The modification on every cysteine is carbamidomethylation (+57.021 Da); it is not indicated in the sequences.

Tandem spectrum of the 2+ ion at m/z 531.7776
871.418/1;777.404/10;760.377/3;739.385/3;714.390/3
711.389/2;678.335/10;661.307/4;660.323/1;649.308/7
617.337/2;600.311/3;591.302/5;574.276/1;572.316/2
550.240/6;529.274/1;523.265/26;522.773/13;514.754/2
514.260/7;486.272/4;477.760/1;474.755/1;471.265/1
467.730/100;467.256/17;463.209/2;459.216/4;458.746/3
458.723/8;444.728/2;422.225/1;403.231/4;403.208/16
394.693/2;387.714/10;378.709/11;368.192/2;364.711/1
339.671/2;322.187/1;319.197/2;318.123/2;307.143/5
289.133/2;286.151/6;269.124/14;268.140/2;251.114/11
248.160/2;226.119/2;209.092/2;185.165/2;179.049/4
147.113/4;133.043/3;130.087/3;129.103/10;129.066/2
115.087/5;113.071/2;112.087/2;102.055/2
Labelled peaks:
m/z 147.113: y1+
m/z 307.143: y2+
m/z 591.302: y5+
m/z 678.335: y6+
m/z 339.671: y6++
m/z 777.404: y7+
m/z 467.256: y8++
m/z 286.151: b2+
m/z 529.274: b5+
m/z 600.311: b6+
m/z 378.709: b7++
m/z 458.723: b8++
m/z 129.103: y1-H2O+
m/z 130.087: y1-NH3+
m/z 289.133: y2-H2O+
m/z 574.276: y5-NH3+
m/z 660.323: y6-H2O+
m/z 661.307: y6-NH3+
m/z 760.377: y7-NH3+
m/z 458.746: y8-NH3++
m/z 268.140: b2-H2O+
m/z 269.124: b2-NH3+
m/z 368.192: b3-NH3+
m/z 739.385: b7-NH3+
m/z 102.055: a1+
m/z 572.316: a6+
m/z 522.773: p-H2O++
m/z 523.265: p-NH3++
m/z 129.066: internal-GA
m/z 112.087: R-NH3 immonium
m/z 133.043: C(cam) immonium
Peptide call: ERVSGARCK
Confidence: secure, 99%
Modified residues: only the fixed ones
Elemental formula: C41H75N17O14S
Calculated mass: 1061.5400 Da
Explained intensity: 46%
Cleavages seen: 8 of 8
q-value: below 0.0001
From protein: Glycerol-3-phosphate dehydrogenase, mitochondrial (Gpd2, Q64521)
Organism: Mus musculus

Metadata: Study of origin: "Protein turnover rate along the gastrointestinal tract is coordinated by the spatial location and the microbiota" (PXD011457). The sample analysed here came from Mus musculus. Experimental condition: fraction: SAX fraction pH 11. The digest was prepared with trypsin. Fragmentation by HCD.